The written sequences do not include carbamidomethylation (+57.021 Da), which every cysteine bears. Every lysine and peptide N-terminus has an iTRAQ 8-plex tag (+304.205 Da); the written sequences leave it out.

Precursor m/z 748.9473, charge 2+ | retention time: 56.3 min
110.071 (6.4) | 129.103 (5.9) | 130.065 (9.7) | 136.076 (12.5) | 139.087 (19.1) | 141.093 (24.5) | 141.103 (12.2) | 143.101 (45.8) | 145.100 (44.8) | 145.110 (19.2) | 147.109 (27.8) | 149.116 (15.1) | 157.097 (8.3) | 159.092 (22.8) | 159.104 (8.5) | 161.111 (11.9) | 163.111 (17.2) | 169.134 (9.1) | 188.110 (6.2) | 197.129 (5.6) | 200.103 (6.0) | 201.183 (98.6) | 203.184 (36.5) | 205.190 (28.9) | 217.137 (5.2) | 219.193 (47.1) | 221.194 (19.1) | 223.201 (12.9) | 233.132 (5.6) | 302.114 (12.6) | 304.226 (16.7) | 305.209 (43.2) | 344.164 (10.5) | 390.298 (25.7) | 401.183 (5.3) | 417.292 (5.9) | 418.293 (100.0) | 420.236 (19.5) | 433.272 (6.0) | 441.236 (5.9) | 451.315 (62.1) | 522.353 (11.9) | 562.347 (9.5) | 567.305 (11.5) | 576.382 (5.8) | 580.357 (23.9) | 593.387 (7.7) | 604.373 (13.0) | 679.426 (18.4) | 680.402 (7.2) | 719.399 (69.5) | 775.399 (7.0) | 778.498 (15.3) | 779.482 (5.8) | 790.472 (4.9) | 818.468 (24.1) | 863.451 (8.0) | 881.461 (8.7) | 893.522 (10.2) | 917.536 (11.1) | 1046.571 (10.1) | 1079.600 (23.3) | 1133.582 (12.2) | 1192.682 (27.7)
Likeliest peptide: IWDVVEK
Confidence: very high, 99%
Alternatives: none
Modified residues: only the fixed ones | Molecular formula: C56[13C]14H113N15[15N]2O18 | Monoisotopic mass: 1495.8860 Da | Mass error: -4.0 ppm | Explained intensity: 40% | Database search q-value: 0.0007 | Observed mass: 1495.880 Da
Fragment annotation:
159.09  imm(W)
305.21  intact tag
390.30  a1
401.18  internal WDV
418.29  b1
451.32  y1
562.35  y2-H2O
576.38  a2
580.36  y2
604.37  b2
679.43  y3
719.40  b3
778.50  y4
790.47  a4
818.47  b4
893.52  y5
917.54  b5
1046.57  b6
1079.60  y6

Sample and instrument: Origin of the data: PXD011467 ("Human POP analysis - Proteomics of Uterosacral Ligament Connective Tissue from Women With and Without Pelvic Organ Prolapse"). Source organism: Homo sapiens. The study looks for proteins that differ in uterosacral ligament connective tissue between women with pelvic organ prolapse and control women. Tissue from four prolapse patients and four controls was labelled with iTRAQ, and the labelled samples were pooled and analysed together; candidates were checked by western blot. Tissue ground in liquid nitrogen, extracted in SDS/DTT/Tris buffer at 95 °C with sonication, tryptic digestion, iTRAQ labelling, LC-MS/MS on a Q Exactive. Conditions of this sample: material: uterosacral ligament connective tissue. Peptides were produced with trypsin as the protease. Spectra were acquired on Q Exactive.